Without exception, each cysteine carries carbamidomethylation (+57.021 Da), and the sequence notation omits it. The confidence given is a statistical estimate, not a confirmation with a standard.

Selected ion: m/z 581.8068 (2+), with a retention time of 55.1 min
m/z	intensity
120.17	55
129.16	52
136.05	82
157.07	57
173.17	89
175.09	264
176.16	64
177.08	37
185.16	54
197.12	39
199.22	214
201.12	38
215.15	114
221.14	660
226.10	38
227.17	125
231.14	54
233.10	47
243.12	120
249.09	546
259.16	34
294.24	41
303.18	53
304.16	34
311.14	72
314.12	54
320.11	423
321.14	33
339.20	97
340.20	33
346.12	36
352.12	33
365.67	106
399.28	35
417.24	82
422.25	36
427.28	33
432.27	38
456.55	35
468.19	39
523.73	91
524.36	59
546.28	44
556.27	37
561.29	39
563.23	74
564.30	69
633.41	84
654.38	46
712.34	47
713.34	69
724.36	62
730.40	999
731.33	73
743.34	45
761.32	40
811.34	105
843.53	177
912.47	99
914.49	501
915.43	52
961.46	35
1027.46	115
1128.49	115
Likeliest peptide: TFALPSELER
Confidence: 0.99
Formula: C52H83N13O17
Calculated mass: 1161.6030 Da
Error: -3.4 ppm
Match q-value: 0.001
Protein: Cullin-1 (CUL1, Q13616)
Location: 552-561
Termini: one end was not made by the enzyme
Order taken from the database: T1-F2
Ion assignments:
120.17	55	F immonium
129.16	52	?
136.05	82	?
157.07	57	y1-H2O
173.17	89	?
175.09	264	y1
176.16	64	?
177.08	37	?
185.16	54	?
197.12	39	?
199.22	214	?
201.12	38	?
215.15	114	?
221.14	660	a2
226.10	38	?
227.17	125	?
231.14	54	b2-H2O
233.10	47	?
243.12	120	?
249.09	546	b2
259.16	34	?
294.24	41	?
303.18	53	b3-NH3
304.16	34	y2
311.14	72	?
314.12	54	?
320.11	423	b3
321.14	33	?
339.20	97	?
340.20	33	?
346.12	36	?
352.12	33	?
365.67	106	y6 2+
399.28	35	y3-H2O
417.24	82	y3
422.25	36	y7 2+
427.28	33	?
432.27	38	?
456.55	35	?
468.19	39	?
523.73	91	?
524.36	59	?
546.28	44	y4
556.27	37	?
561.29	39	?
563.23	74	?
564.30	69	?
633.41	84	y5
654.38	46	?
712.34	47	y6-H2O
713.34	69	y6-NH3
724.36	62	?
730.40	999	y6
731.33	73	y6 13C
743.34	45	?
761.32	40	?
811.34	105	?
843.53	177	y7
912.47	99	?
914.49	501	y8
915.43	52	y8 13C
961.46	35	?
1027.46	115	?
1128.49	115	?

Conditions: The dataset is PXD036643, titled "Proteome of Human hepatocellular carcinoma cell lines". Organism(s): Homo sapiens. The sample: run type: fraction series; strain: HCCLM3; material: cultured cells; health: hepatocellular carcinoma; medium: DMEM with 10% fetal bovine serum; extract: whole-cell lysate tryptic peptides, high-pH reversed-phase fractionated; fraction: 3. Proteins were cut into peptides with trypsin. The fragmentation method was HCD, and the measurements were made on Q Exactive HF. Fragments were measured at unit resolution, so match them within 0.5 m/z.